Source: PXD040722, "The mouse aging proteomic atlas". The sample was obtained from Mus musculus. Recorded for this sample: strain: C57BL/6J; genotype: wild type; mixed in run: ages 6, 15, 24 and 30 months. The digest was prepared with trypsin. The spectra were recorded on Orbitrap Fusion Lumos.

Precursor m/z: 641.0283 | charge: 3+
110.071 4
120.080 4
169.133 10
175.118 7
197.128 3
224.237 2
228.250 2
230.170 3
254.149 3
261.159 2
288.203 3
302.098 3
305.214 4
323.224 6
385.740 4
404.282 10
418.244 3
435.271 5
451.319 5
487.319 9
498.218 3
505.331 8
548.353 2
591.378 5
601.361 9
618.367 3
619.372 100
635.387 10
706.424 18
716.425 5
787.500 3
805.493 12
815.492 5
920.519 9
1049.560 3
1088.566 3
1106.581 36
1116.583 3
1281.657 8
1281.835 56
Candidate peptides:
1. [TMTpro]-VTNPVGEDVASIFLR (prob. 0.99)
Cleavages seen: 14 of 14; Observed mass: 1920.063 Da
Interpreted peaks: 619.372 [b3], 1106.581 [y10], 706.424 [y6], 805.493 [y7], 404.282 [b1], 635.387 [y5], 169.133 [internal PV-CO], 601.361 [b3-H2O], 487.319 [b2-H2O], 920.519 [y8], 505.331 [b2], 175.118 [y1], 716.425 [b4], 435.271 [y3], 815.492 [b5], 591.378 [a3], 305.214 [intact tag], 120.080 [imm. F], 1049.560 [y9], 1088.566 [y10-H2O], 254.149 [internal PVG], 787.500 [a5], 302.098 [internal GED], 498.218 [internal PVGED], 418.244 [y3-NH3], 197.128 [internal PV], 1116.583 [b8], 288.203 [y2], 261.159 [internal IF], 548.353 [y4]